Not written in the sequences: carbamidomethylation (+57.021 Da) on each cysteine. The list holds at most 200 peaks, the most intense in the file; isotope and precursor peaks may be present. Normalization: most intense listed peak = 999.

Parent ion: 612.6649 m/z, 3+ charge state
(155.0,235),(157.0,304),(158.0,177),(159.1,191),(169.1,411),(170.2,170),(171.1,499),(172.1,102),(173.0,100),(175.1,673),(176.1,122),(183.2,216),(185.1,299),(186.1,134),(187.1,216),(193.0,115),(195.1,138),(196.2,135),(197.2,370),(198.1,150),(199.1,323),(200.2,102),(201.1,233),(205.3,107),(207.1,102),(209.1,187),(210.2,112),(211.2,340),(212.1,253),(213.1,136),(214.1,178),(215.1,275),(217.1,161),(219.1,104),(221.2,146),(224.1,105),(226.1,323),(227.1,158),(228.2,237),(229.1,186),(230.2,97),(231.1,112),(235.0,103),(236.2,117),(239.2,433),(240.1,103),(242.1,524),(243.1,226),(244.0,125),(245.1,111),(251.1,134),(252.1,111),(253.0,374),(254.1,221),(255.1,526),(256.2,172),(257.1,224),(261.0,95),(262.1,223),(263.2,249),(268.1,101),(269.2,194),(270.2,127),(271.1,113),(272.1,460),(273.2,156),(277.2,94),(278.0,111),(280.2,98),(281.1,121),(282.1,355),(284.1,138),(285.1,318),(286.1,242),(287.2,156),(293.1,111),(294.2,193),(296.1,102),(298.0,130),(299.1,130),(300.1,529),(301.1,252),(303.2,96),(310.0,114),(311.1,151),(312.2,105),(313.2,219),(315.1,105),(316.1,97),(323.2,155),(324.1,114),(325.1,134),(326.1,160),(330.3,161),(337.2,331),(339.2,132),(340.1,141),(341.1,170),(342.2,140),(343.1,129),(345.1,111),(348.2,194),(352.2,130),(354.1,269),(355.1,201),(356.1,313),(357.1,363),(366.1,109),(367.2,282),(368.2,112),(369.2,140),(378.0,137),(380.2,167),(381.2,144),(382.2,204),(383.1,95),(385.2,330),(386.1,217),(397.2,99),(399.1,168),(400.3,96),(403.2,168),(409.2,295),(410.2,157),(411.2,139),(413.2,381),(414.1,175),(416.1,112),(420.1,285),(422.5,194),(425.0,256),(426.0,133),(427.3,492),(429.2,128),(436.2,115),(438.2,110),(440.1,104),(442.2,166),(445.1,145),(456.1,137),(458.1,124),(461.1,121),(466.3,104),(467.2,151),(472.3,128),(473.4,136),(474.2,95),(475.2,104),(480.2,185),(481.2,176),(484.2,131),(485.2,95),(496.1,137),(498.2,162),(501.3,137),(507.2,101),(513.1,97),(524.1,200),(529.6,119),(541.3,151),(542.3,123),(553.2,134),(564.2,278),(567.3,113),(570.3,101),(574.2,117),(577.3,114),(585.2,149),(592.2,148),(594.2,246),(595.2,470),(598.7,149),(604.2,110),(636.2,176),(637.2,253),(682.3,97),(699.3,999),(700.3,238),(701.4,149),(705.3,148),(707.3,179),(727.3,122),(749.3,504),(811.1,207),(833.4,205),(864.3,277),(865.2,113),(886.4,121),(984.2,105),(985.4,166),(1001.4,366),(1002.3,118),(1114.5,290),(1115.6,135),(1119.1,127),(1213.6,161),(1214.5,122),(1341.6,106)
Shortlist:
1. IGAGPVKVIHDISEMNR: 0.99
Modifications: none
Chemical formula: C79H134N24O24S
Theoretical neutral mass: 1834.9724 Da
Cleavages seen: 11 of 16
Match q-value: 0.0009
Measured neutral mass: 1834.973 Da
Residues the ladder does not order: I1-G2, P5-K7, S13-E14, M15-N16
Identified fragments:
mz,ion
157.0,y1-H2O
171.1,b2
175.1,y1
214.1,a3
224.1,b3-H2O
242.1,b3
272.1,y2-NH3
281.1,b4-H2O
299.1,b4
420.1,y3
501.3,y8^2+
636.2,y5
749.3,y6
864.3,y7
865.2,y7 isotope
1001.4,y8
1002.3,y8 isotope
1114.5,y9
1115.6,y9 isotope
1213.6,y10
1214.5,y10 isotope

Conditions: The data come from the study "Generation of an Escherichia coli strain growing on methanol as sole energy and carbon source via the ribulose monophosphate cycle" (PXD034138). Sample origin: Escherichia coli. Conditions of this sample: material: cells. The sample was digested using trypsin. Which instrument? Orbitrap Fusion Lumos. Expect fragment mass errors of up to 0.5 m/z.